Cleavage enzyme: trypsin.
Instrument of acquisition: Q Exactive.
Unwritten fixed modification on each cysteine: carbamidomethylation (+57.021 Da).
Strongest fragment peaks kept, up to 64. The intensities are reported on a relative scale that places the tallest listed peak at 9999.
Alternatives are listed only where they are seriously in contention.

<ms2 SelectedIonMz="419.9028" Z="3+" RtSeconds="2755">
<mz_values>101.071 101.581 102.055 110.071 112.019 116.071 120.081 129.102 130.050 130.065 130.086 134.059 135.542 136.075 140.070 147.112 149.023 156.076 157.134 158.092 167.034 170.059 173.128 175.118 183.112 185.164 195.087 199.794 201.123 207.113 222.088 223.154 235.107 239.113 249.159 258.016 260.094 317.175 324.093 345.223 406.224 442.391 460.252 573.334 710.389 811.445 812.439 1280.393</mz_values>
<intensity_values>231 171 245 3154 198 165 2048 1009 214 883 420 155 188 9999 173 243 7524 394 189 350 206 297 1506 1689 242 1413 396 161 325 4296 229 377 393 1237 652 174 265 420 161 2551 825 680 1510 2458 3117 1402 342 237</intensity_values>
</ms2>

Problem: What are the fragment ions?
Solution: 175.118 y(1) +R, 345.223 y(3) +GL, 460.252 y(4) +D, 573.334 y(5) +I, 710.389 y(6) +H, 811.445 y(7) +T, 406.224 y(7)^2, 235.107 b(2) +AY, 158.092 y(1)-NH3, 207.113 a(2), 173.128 int VT-CO, 183.112 int VT-H2O, 201.123 int VT, 239.113 int TH, 110.071 immonium H, 136.075 immonium Y

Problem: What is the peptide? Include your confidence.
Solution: {"AYIVTHIDGLR": 0.99}

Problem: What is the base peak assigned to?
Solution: The identity of the m/z 136.075 peak is immonium Y: the immonium ion of tyrosine.

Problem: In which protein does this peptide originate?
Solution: Uncharacterized protein (HMPREF9195_00315, A0AA87NSE6, Treponema medium), residues 383 to 393 (shared; other genes: 1).